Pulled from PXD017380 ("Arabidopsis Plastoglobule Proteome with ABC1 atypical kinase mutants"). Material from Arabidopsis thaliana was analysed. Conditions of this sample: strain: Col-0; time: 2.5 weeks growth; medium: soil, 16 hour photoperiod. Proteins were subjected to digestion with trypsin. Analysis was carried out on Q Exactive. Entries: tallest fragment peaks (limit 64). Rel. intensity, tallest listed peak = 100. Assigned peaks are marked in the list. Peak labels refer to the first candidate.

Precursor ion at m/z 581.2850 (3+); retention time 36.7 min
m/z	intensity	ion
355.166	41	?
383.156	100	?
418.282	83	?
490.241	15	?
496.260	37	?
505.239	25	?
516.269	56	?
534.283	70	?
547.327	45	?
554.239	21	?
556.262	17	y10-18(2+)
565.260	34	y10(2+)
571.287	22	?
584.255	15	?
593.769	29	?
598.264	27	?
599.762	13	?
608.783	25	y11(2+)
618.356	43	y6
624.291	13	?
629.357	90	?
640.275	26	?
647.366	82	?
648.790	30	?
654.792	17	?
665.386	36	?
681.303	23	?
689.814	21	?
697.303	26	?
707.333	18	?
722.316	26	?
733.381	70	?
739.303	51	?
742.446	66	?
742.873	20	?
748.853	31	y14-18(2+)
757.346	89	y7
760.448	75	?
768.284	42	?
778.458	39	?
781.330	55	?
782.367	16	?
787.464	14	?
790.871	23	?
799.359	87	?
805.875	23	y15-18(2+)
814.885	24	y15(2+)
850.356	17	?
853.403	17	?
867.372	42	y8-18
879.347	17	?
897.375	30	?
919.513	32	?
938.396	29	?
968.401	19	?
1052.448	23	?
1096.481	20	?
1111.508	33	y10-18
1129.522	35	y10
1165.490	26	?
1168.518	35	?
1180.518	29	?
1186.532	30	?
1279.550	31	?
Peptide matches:
#1 LNAVQSPFQDAESIAK plus an aluminium ion in place of three protons (+23.958 Da), site not determined (confidence 40%)